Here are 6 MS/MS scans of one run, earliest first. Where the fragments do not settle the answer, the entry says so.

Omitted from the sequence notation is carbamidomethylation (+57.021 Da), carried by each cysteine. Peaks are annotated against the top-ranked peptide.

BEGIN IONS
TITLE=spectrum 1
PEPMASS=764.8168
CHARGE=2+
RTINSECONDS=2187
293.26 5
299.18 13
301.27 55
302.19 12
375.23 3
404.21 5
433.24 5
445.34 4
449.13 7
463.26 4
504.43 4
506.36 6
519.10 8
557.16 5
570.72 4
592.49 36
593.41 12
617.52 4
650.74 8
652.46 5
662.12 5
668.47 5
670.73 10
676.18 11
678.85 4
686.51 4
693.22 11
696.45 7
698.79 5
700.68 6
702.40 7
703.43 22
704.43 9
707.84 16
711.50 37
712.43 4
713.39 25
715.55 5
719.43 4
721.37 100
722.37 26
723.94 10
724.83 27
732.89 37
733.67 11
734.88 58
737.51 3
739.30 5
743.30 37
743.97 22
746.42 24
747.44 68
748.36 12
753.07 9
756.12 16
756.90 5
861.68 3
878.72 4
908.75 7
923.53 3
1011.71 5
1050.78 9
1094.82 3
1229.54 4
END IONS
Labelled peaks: no assignments
Best match: no reliable match

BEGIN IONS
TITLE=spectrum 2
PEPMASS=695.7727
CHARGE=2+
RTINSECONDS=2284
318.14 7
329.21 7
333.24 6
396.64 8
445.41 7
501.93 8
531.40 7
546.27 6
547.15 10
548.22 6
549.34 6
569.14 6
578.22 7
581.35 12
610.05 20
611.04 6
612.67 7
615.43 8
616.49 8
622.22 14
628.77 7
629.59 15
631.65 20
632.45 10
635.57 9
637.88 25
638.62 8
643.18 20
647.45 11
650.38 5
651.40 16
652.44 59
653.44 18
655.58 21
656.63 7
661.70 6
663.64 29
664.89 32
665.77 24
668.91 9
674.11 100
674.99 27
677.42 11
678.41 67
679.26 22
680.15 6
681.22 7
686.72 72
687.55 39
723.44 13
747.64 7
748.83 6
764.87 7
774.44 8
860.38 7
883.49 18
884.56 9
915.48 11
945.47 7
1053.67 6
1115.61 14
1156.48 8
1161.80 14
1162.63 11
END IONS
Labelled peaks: no assignments
Best match: no confident match

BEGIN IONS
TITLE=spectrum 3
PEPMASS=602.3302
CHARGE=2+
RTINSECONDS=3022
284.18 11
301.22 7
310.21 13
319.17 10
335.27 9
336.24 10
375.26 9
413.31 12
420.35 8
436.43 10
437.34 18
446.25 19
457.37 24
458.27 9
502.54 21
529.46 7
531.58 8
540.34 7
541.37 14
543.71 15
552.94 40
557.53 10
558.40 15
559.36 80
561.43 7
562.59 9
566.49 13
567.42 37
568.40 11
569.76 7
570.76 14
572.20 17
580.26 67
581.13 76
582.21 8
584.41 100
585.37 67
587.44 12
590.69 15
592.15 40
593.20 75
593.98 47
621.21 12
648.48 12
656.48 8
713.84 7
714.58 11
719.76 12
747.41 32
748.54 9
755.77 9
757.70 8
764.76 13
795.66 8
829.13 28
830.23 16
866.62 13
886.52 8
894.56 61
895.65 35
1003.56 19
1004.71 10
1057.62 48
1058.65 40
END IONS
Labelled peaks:
310.21,y2 +YK
457.37,y3 +F
1003.56,y8
502.54,y8²⁺
552.94,y9²⁺ +T
648.48,b6
747.41,b7 +V
894.56,b8 +F
1057.62,b9 +Y
529.46,b9²⁺
593.20,precursor-H2O²⁺
458.27,y3+i
748.54,b7+i
895.65,b8+i
1004.71,y8+i
1058.65,b9+i
Best match: VTGSRFVFYK (confidence 0.80) or other (confidence 0.20)

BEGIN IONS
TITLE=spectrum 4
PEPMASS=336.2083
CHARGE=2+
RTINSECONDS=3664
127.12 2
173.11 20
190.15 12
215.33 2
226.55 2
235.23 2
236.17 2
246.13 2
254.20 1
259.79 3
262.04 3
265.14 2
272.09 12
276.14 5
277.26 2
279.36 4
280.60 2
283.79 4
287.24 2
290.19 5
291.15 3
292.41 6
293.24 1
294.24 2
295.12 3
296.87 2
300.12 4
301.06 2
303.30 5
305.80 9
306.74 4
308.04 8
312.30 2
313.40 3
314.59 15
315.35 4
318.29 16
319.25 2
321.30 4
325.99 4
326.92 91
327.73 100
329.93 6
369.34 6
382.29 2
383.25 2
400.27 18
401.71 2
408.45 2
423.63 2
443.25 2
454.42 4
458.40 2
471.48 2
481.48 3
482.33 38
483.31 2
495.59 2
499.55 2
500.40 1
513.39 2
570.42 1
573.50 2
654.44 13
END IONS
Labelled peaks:
303.30,y3 +VGK
400.27,y4 +P
513.39,y5 +I
272.09,b3 +TGI
369.34,b4 +P
326.92,precursor-H2O²⁺
Best match: TGIPVGK (confidence 0.50) or other (confidence 0.50)

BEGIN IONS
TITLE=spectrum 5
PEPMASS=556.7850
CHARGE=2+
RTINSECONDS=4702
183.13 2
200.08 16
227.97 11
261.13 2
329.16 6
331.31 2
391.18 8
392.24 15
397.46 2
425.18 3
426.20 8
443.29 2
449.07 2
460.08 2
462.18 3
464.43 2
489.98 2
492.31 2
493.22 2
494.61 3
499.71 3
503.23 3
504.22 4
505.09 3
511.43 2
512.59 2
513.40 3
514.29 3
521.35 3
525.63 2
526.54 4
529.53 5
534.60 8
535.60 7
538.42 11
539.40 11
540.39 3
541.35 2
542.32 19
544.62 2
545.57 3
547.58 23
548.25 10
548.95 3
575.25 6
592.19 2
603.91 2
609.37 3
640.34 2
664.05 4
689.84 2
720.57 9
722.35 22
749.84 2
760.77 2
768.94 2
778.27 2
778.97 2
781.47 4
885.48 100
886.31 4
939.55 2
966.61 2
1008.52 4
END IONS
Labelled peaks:
504.22,y4
575.25,y5 +A
722.35,y6 +F
885.48,y7 +Y
499.71,y8²⁺ +I
227.97,b2 +NI
391.18,b3 +Y
538.42,b4 +F
609.37,b5 +A
592.19,b5-NH3
200.08,a2
547.58,precursor-H2O²⁺
886.31,y7+i
Best match: NIYFADIEK (confidence 0.90)
Modifications: none
Calculated mass: 1111.5550 Da
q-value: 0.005
Order not shown by the fragments: D6-K9

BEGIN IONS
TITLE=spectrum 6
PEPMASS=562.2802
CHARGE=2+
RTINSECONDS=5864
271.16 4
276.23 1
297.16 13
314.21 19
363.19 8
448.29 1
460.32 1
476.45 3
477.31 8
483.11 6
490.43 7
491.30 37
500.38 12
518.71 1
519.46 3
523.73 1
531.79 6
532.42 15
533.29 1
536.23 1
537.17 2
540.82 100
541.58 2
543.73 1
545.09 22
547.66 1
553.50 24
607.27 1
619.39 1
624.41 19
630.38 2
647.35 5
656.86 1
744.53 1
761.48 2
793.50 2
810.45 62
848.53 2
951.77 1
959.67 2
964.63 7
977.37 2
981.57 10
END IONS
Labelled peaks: no assignments
Best match: no confident match

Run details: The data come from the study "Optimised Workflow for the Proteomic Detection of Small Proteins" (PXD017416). Sample from Bacillus subtilis subsp. subtilis str. 168. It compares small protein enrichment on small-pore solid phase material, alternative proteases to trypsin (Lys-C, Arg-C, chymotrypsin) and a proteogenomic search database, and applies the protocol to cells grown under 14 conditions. Protease for the digest: trypsin. Method used for fragmentation: CID. Fragment masses are of low resolution, good to about 0.5 m/z.